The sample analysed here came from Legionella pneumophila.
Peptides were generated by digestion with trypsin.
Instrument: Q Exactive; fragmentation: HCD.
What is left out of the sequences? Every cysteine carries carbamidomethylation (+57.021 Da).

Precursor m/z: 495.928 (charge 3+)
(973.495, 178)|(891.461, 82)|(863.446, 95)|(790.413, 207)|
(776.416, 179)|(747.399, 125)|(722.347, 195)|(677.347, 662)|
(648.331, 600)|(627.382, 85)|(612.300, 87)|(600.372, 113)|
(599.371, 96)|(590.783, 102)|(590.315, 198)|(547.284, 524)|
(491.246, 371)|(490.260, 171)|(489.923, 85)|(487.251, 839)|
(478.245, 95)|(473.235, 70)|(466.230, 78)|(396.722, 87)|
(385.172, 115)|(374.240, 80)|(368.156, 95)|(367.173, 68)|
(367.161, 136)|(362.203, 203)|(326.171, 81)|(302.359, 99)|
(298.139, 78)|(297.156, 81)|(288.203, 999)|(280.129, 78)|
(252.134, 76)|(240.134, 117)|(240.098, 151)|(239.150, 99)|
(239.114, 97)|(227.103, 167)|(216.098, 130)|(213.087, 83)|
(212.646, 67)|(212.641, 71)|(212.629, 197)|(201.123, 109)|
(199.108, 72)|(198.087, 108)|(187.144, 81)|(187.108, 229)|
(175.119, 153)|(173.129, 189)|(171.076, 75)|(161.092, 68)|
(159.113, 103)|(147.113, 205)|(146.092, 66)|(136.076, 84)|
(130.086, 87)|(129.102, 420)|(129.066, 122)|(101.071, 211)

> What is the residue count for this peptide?
Residues: 13.

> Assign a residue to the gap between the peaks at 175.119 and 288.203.
Spacing 113.084 -> leucine or isoleucine (L/I), residue mass 113.084.

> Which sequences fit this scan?
QQQKPEVTGSDLR
Confidence: 99%
Competing matches: none

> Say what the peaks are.
288.203 (y2) | 487.251 (y9^2+) | 648.331 (y6) | 547.284 (y5) | 101.071 (a1) | 722.347 (b6-NH3) | 173.129 (int VT-CO) | 973.495 (y9) | 490.260 (y4) | 227.103 (int PE) | 175.119 (y1) | 240.098 (b2-NH3) | 747.399 (y7) | 201.123 (int VT) | 590.783 (b11-H2O^2+) | 239.114 (b2-H2O) | 478.245 (y9-H2O^2+) | 368.156 (b3-NH3) | 489.923 (prec-H2O^3+) | 297.156 (b5-NH3^2+) | 326.171 (int PEV) | 199.108 (int PE-CO) | 473.235 (y4-NH3) | 367.173 (b3-H2O)